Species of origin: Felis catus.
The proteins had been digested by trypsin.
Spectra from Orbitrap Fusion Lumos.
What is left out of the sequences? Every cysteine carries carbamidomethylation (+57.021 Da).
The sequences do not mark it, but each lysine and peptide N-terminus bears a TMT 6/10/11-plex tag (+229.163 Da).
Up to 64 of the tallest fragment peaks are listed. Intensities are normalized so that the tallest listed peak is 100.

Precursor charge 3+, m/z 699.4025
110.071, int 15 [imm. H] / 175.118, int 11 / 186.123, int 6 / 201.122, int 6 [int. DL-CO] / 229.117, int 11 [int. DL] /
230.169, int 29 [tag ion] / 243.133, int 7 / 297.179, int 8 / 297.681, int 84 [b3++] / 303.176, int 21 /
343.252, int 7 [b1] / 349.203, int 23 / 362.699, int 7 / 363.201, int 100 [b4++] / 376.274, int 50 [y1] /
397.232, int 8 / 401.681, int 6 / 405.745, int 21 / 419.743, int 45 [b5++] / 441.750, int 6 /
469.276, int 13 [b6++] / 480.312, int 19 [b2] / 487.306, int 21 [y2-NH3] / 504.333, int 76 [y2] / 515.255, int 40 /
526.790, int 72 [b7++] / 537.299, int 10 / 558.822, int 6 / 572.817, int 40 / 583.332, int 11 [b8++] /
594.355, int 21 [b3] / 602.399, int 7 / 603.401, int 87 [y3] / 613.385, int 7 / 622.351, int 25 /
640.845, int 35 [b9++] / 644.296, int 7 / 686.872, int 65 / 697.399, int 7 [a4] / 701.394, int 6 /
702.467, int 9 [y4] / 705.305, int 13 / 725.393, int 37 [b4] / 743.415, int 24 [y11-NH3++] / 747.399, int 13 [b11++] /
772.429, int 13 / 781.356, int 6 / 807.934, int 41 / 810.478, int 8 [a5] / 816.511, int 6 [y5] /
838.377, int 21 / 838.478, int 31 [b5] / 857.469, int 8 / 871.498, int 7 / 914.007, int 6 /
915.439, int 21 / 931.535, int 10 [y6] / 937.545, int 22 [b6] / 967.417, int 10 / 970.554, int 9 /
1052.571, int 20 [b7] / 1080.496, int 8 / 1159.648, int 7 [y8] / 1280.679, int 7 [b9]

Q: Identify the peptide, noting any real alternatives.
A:
  LHNMIVDLDNVVQK: 99%
Probable second peptide in the scan: RDVQTPFAVELEVLEGHEPDAGR [z=4] - y1 175.118, y3 303.176, y5 515.255, y6 644.296, y7 781.356, y8 838.377, y9 967.417, y10 1080.496